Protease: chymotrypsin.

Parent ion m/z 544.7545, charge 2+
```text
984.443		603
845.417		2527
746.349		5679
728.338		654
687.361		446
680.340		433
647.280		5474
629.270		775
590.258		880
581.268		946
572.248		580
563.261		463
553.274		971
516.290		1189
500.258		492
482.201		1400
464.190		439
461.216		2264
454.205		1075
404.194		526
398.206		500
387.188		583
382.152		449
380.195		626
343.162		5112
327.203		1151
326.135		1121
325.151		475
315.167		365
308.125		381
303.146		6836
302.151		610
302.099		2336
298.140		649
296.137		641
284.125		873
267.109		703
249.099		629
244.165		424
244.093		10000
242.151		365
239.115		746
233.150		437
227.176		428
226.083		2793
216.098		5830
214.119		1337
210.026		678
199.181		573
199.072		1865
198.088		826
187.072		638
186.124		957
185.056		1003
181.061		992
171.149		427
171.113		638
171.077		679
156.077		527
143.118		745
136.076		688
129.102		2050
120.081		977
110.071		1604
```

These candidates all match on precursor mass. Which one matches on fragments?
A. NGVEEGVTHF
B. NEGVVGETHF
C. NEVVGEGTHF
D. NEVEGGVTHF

(C)
Tally of matched b and y ions: 2 for A, 5 for B, 9 for C and 6 for D.

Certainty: confident
Peak identities: 110.071: H immonium | 120.081: F immonium | 187.072: internal GE | 216.098: a2 | 226.083: b2-18 | 239.115: internal TH | 244.093: b2 | 296.137: internal GTH | 303.146: y2 | 315.167: a3 | 325.151: b3-18 | 326.135: b3-17 | 343.162: b3 | 404.194: y3 | 461.216: y4 | 572.248: y5-18 | 590.258: y5 | 629.270: y6-18 | 647.280: y6 | 728.338: y7-18 | 746.349: y7 | 845.417: y8